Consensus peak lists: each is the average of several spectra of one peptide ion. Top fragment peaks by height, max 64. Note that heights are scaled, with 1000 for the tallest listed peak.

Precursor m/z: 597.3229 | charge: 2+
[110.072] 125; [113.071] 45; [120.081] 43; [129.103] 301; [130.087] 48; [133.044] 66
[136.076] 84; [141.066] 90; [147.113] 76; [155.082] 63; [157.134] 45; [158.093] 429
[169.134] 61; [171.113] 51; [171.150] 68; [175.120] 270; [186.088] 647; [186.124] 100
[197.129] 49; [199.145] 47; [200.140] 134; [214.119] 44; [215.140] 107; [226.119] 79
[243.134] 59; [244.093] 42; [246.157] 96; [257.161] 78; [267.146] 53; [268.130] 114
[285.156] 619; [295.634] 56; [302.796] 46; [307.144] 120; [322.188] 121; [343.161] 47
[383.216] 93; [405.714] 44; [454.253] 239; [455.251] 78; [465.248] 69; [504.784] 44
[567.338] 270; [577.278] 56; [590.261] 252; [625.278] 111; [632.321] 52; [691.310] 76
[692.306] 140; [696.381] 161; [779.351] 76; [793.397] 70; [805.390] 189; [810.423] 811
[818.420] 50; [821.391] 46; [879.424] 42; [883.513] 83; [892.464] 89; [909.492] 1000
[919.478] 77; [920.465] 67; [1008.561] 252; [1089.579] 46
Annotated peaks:
175.120 y1 +R
246.157 y2 +A
383.216 y3 +H
454.253 y4 +A
567.338 y5 +I
696.381 y6 +E
810.423 y7 +N
405.714 y7(2+)
909.492 y8 +V
455.251 y8(2+)
1008.561 y9 +V
504.784 y9(2+)
186.088 b2 +NA
285.156 b3 +V
892.464 y8-NH3
267.146 b3-H2O
268.130 b3-NH3
158.093 a2
257.161 a3
171.113 internal-AV
171.150 internal-VV-CO
186.124 internal-VN-CO
199.145 internal-VV
214.119 internal-VN
215.140 internal-EI-CO
243.134 internal-EI
244.093 internal-NE
322.188 internal-IAH
343.161 internal-VNE
110.072 H immonium
Peptide call: NAVVNEIAHAR
Assignment confidence: confident, 99%
Other contenders: nothing close
Formula: C50H84N18O16
Matched intensity: 68%
Order not shown by the fragments: N1-A2

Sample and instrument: Species: Escherichia coli. Fragmentation technique: HCD.